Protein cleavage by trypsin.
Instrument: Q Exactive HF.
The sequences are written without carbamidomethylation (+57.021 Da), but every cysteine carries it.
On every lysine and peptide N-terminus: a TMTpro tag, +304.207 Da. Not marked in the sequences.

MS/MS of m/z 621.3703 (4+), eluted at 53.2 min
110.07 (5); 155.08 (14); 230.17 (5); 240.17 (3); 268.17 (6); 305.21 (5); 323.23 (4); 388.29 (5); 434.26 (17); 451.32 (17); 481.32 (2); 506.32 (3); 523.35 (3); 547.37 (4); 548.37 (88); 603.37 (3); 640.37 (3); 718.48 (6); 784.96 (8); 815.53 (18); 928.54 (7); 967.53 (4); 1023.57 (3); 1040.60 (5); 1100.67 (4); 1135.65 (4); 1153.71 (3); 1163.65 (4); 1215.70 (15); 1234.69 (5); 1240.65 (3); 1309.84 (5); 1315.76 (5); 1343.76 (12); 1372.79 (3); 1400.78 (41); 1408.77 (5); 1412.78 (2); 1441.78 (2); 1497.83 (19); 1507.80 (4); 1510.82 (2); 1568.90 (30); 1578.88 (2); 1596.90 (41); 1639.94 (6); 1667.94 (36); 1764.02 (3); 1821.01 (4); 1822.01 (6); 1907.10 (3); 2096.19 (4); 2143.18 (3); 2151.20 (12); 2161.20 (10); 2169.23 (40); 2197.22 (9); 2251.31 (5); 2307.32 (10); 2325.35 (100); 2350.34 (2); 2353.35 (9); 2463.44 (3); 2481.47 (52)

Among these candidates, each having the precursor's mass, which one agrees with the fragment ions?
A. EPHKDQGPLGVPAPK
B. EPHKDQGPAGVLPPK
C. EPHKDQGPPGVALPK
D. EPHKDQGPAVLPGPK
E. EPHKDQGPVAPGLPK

Option E. How many b and y ions match? 10 for A, 8 for B, 9 for C, 10 for D and 13 for E.

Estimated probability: 99%
Annotation: immonium H = 110.07; int(GP) = 155.08; int(PVA) = 268.17; whole tag = 305.21; b1 = 434.26; y1 = 451.32; y2 = 548.37; a3 = 640.37; y4 = 718.48; y5 = 815.53; int(PHKDQG) = 967.53; b4 = 1100.67; b5 = 1215.70; a6 = 1315.76; b6 = 1343.76; a7 = 1372.79; b7 = 1400.78; b8 = 1497.83; a9 = 1568.90; b9-H2O = 1578.88; b9 = 1596.90; a10 = 1639.94; b10 = 1667.94; b12 = 1822.01